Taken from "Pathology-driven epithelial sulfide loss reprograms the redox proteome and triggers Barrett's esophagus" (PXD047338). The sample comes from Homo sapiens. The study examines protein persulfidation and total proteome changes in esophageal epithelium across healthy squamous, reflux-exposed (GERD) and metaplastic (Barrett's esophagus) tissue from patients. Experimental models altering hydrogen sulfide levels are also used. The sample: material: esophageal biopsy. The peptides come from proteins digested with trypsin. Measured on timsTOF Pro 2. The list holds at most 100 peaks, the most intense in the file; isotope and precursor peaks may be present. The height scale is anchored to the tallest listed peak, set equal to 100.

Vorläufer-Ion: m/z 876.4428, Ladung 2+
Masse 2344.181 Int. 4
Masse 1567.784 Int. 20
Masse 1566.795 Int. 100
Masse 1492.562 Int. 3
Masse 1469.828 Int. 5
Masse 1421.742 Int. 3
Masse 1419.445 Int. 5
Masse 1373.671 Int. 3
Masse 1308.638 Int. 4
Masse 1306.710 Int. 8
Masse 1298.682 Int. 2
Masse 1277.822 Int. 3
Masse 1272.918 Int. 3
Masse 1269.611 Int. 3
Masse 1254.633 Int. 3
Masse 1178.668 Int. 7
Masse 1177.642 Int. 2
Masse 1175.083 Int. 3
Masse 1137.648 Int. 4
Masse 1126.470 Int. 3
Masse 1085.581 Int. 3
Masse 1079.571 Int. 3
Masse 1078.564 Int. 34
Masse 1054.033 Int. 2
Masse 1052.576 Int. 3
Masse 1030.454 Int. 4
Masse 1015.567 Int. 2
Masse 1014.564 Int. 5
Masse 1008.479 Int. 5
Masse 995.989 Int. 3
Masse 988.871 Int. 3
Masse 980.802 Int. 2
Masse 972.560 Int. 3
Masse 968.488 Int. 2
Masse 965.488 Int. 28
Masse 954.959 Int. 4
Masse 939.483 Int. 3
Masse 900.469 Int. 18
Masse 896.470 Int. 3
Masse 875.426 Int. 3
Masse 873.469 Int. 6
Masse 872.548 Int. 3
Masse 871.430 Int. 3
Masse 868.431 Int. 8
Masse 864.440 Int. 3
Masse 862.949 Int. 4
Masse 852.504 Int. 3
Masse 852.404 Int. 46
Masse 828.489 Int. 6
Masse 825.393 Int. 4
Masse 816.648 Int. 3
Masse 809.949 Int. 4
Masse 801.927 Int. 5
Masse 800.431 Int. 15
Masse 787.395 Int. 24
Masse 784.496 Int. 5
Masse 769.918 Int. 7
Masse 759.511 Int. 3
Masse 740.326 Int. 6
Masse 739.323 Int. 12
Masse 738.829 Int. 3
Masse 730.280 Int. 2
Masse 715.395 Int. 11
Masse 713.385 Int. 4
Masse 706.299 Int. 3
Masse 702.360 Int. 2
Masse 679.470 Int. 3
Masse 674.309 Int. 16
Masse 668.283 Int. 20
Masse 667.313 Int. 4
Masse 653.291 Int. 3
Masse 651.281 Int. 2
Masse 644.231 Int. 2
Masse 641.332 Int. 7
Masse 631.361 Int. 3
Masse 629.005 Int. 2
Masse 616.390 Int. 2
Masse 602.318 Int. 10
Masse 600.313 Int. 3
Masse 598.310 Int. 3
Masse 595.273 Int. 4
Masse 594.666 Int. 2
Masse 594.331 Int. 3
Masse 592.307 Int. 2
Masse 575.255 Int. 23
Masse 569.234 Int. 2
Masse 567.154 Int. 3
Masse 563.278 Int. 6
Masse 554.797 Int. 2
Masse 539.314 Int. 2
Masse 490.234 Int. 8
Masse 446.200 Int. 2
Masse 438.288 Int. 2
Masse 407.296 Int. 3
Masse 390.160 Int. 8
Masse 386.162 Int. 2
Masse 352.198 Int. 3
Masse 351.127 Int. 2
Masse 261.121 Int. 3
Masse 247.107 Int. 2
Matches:
1. GQP(+15.99)FEVLIIASDDGFK 0.75
2. none of these 0.25
Peak assignments: 668.28: y6; 739.32: y7 +A; 852.40: y8 +I; 965.49: y9 +I; 1078.56: y10 +L; 1177.64: y11 +V; 1566.80: y14 +P(+15.99)FE; 446.20: b4; 674.31: b6 +EV; 787.40: b7 +L; 900.47: b8 +I; 261.12: int P(+15.99)F; 602.32: int P(+15.99)FEVL; 715.40: int P(+15.99)FEVLI; 740.33: y7 iso1; 1079.57: y10 iso1